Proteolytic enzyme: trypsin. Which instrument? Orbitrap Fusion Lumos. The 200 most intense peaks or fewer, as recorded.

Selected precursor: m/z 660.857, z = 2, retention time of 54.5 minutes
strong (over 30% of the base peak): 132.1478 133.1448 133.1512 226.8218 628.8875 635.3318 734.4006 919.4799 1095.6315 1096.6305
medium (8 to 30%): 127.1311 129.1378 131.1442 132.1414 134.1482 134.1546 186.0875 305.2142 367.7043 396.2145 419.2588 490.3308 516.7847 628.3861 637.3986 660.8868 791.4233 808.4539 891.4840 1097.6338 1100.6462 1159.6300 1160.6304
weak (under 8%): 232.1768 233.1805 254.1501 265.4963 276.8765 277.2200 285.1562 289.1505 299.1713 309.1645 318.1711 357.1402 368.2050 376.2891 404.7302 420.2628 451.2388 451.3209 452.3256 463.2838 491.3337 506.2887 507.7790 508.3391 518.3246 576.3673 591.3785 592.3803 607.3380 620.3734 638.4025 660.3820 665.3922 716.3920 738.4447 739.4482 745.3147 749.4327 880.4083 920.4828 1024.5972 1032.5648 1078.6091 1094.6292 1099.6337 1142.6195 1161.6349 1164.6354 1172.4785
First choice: [TMTpro]-GGSEVGQLVGN (very high)
Modified residues: a TMTpro tag on the N-terminus; Molecular formula: C49[13C]7H94N14[15N]2O20; Matched intensity: 51%; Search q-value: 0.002; Cleavage: one end was not made by the enzyme; Residues whose order the peaks leave open: G1-G2, V9-N11
Fragment annotation: b_4 = 635.3318, b_7 = 919.4799, reporter = 132.1478, b_5 = 734.4006, reporter = 133.1448, reporter = 133.1512, reporter = 131.1442, reporter = 134.1482, reporter = 132.1414, b_6 = 791.4233, reporter = 134.1546, reporter = 129.1378, b_2 = 419.2588, a_7 = 891.4840, intact tag = 305.2142, reporter = 127.1311, b_8 = 1032.5648, b_3 = 506.2887, b_5-H2O = 716.3920, int VGQ = 285.1562, a_4 = 607.3380, b_7 isotope = 920.4828, y_3 = 289.1505, int GQL = 299.1713, b_2 isotope = 420.2628